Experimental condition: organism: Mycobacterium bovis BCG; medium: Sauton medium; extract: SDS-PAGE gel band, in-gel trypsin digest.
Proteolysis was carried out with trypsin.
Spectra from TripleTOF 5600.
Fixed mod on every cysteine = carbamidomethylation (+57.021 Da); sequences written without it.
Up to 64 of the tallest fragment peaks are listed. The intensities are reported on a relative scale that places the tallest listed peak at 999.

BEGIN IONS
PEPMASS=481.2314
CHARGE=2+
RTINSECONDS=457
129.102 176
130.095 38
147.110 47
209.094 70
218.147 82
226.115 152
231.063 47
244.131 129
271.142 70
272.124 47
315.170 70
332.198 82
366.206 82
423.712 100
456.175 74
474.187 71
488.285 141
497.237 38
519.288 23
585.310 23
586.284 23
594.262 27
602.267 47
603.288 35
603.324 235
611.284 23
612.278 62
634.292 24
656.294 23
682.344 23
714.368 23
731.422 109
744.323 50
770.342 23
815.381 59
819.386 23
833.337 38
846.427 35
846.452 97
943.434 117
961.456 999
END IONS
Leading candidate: N(deam)DKDGVNAK [99%]
Formula: C38H64N12O17
Theoretical neutral mass: 960.4512 Da
Precursor mass error: -3.1 ppm
Intensity explained: 74%
Bond coverage: 7 of 8
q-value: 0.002
Observed mass: 960.448 Da
Residues the ladder does not order: G5-V6
Explained peaks: 129.102 (y1-18), 147.110 (y1), 218.147 (y2), 231.063 (b2), 271.142 (int GVN), 272.124 (int DGV), 315.170 (y3-17), 332.198 (y3), 366.206 (y7(2+)), 423.712 (y8(2+)), 456.175 (b4-18), 474.187 (b4), 488.285 (y5), 585.310 (y6-18), 586.284 (y6-17), 603.324 (y6), 612.278 (b6-18), 714.368 (y7-17), 731.422 (y7), 744.323 (b7), 815.381 (b8), 846.427 (y8), 961.456 (precursor)